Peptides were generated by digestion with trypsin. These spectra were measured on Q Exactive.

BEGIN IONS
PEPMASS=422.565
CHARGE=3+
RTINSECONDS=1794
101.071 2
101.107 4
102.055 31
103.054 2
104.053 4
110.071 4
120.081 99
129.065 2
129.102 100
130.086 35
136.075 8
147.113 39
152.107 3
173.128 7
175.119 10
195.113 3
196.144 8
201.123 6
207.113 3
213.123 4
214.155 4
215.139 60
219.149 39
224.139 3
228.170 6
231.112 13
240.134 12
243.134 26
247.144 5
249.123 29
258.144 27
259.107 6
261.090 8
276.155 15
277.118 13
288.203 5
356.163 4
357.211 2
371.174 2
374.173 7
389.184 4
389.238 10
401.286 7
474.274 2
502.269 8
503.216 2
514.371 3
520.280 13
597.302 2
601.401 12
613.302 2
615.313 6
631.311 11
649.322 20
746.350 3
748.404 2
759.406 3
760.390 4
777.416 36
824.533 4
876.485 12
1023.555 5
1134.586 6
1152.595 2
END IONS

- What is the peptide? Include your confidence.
  LEFVKEMLEK
P(correct): 0.99

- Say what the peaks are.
  147.113 y1, 276.155 y2, 389.238 y3, 520.280 y4, 649.322 y5, 777.416 y6, 876.485 y7, 1023.555 y8, 1152.595 y9, 243.134 b2, 129.102 y1-H2O, 130.086 y1-NH3, 258.144 y2-H2O, 502.269 y4-H2O, 631.311 y5-H2O, 759.406 y6-H2O, 760.390 y6-NH3, 1134.586 y9-H2O, 215.139 a2, 219.149 internal-FV-CO, 228.170 internal-VK, 247.144 internal-FV, 249.123 internal-EF-CO, 259.107 internal-EF-H2O, 261.090 internal-EM, 277.118 internal-EF, 356.163 internal-EML-H2O, 357.211 internal-VKE, 371.174 internal-KEM-H2O, 374.173 internal-EML, 389.184 internal-KEM, 503.216 internal-EMLE, 101.107 imm. K, 102.055 imm. E, 104.053 imm. M, 120.081 imm. F

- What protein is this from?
  60S ribosomal protein L3 (PF3D7_1027800, Q8IJC6), residues 189 to 198.

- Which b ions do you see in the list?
  b2.

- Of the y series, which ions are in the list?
  y1, y2, y3, y4, y5, y6, y7, y8 and y9.